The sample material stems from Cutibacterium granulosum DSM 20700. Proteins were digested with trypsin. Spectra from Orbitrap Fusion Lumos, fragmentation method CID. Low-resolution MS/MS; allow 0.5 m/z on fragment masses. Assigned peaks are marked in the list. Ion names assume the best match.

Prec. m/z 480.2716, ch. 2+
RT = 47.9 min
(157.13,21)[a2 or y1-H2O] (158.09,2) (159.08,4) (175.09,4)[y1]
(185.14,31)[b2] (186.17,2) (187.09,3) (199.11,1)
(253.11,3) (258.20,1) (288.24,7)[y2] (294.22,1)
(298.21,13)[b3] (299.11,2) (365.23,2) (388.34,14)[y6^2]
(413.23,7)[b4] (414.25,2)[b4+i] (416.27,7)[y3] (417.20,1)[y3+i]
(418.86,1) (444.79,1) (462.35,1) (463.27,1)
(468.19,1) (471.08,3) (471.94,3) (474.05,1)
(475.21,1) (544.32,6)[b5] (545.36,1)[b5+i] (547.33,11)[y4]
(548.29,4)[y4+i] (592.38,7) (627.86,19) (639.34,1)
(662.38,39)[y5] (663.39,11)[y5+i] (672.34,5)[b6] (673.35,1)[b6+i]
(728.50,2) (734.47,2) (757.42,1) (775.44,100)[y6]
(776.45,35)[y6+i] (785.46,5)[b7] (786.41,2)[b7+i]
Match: AILDMQLR (high)
Calculated mass: 958.5270 Da
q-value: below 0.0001
Source protein: DNA gyrase subunit A (gyrA, U1FDX8)
Position in protein: 445-452
Neutral mass: 958.529 Da
Stretches of unproven order: A1-I2